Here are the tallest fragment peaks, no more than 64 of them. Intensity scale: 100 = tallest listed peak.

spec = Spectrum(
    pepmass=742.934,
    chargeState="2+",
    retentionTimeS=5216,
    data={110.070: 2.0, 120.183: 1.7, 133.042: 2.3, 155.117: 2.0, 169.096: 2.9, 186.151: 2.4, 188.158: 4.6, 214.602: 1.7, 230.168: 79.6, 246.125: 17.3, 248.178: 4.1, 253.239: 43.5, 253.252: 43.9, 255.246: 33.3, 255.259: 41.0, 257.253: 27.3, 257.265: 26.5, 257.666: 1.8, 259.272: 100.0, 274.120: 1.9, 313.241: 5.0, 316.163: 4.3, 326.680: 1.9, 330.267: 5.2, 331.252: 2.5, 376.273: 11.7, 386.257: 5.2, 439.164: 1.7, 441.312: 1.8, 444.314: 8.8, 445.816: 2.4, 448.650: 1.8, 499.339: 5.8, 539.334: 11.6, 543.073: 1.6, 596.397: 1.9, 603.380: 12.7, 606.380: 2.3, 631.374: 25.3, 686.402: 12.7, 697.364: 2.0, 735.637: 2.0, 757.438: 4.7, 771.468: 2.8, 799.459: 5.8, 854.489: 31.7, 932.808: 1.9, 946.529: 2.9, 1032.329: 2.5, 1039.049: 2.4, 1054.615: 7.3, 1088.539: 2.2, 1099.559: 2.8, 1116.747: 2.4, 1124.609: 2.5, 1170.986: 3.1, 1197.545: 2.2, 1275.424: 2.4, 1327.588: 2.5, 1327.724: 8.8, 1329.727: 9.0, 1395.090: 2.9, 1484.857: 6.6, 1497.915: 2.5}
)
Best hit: C(+57.02)IK(+229.16)PAFYK(+229.16) [99%]
PTMs: carbamidomethylation on C1, a TMT 6/10/11-plex tag on K3 and a TMT 6/10/11-plex tag on K8
Calculated mass: 1483.8627 Da
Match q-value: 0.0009
Measured neutral mass: 1483.853 Da
Residues the ladder does not order: C1-I2
Peak identities: 230.168 = cleaved tag | 854.489 = y5 | 631.374 = b3 | 246.125 = a2 | 603.380 = a3 | 686.402 = y3 | 376.273 = y1 | 539.334 = y2 | 1484.857 = precursor | 799.459 = b5 | 757.438 = y4 | 316.163 = int PAF | 946.529 = b6 | 771.468 = a5 | 133.042 = a1 | 606.380 = y6^2 | 274.120 = b2

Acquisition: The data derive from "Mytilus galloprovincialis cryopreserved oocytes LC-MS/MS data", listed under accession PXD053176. This sample is of Mytilus galloprovincialis origin. The sample: material: oocytes; multiplexed conditions: seawater control, DMSO 1.5 M, ethylene glycol 1.5 M, each cryoprotectant with flash freezing or monitored slow freezing; fraction: 7. Cleavage enzyme: trypsin. Note that the instrument was LTQ Orbitrap Elite.